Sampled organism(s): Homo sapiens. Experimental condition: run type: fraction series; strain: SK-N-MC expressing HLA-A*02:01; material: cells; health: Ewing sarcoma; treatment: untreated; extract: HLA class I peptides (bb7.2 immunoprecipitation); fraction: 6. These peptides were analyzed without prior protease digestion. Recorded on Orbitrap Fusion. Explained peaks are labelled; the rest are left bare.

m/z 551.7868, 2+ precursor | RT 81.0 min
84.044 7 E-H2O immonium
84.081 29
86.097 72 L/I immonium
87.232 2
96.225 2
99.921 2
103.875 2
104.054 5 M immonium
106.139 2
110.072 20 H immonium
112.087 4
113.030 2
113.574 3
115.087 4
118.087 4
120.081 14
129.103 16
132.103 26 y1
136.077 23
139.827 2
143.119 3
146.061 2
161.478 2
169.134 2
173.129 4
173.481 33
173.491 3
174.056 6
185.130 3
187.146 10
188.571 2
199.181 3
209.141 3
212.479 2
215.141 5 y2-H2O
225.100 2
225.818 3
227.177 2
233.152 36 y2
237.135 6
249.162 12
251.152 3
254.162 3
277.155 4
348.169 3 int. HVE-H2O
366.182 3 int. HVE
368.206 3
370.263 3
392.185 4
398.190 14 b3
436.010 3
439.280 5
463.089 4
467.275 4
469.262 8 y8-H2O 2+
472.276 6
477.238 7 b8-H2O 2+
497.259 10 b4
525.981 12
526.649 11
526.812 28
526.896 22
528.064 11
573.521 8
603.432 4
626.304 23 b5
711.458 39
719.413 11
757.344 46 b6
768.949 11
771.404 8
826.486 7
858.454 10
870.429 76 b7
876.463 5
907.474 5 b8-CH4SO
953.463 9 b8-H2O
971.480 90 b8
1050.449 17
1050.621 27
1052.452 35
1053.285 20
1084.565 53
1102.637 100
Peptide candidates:
  M(+15.99)LHVEMLTL, 0.98
Modifications: oxidation on M1
Mass error: +2.5 ppm
Matched intensity: 40%
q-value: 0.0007
From protein: Ephrin-A5 (EFNA5, P52803)
Residues: 1-9
Organism: Homo sapiens